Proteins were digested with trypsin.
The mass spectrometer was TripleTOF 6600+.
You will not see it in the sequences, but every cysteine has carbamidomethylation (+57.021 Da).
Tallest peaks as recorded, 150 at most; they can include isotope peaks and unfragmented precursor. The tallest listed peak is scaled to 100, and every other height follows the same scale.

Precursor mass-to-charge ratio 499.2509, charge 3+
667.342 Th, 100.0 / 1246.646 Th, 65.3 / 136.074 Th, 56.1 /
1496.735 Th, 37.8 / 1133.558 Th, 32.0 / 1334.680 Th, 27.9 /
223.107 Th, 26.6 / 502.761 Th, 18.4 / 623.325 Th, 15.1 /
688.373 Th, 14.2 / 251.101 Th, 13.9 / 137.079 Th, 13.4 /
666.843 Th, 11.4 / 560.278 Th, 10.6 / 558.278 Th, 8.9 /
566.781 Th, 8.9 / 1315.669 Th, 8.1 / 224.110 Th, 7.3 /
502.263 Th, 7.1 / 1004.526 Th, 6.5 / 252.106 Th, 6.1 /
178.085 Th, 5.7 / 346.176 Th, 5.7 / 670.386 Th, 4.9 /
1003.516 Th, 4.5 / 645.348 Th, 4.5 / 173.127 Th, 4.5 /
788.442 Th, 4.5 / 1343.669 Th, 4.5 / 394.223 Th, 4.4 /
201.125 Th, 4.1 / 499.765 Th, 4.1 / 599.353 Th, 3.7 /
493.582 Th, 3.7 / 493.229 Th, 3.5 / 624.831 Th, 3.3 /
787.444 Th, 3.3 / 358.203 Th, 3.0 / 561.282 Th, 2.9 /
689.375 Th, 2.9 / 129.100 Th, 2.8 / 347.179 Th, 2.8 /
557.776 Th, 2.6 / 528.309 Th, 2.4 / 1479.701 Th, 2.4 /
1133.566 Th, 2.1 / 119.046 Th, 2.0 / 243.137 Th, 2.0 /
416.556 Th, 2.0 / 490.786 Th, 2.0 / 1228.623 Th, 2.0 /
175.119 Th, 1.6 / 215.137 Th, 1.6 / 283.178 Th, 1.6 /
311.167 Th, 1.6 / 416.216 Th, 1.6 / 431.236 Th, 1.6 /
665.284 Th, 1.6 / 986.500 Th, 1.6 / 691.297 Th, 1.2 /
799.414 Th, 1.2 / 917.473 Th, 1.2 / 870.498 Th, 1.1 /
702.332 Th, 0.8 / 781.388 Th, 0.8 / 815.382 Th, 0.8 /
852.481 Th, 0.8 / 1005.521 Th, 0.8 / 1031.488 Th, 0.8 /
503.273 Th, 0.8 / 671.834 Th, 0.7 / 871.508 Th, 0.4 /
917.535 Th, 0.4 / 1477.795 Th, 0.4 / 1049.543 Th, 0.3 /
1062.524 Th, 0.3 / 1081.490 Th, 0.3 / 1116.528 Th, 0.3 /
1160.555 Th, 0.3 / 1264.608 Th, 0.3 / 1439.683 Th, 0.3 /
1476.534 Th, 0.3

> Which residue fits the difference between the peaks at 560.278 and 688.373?
Gap: 128.095 | Match: lysine (K) | Residue mass: 128.095

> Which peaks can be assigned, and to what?
136.074 (Y immonium), 137.079 (Y immonium M+1), 175.119 (y1), 223.107 (a2), 224.110 (a2 M+1), 251.101 (b2), 346.176 (b3-H2O), 347.179 (b3-H2O M+1), 394.223 (y6²⁺), 431.236 (y3), 493.229 (b4), 502.263 (y8²⁺), 557.776 (y9-H2O²⁺), 560.278 (y4), 561.282 (y4 M+1), 566.781 (y9²⁺), 623.325 (y10²⁺), 666.843 (y11²⁺), 688.373 (y5), 689.375 (y5 M+1), 691.297 (b6-H2O), 787.444 (y6), 1003.516 (y8), 1228.623 (y10-NH3)

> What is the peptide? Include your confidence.
YSLESEVKEQQR (0.99)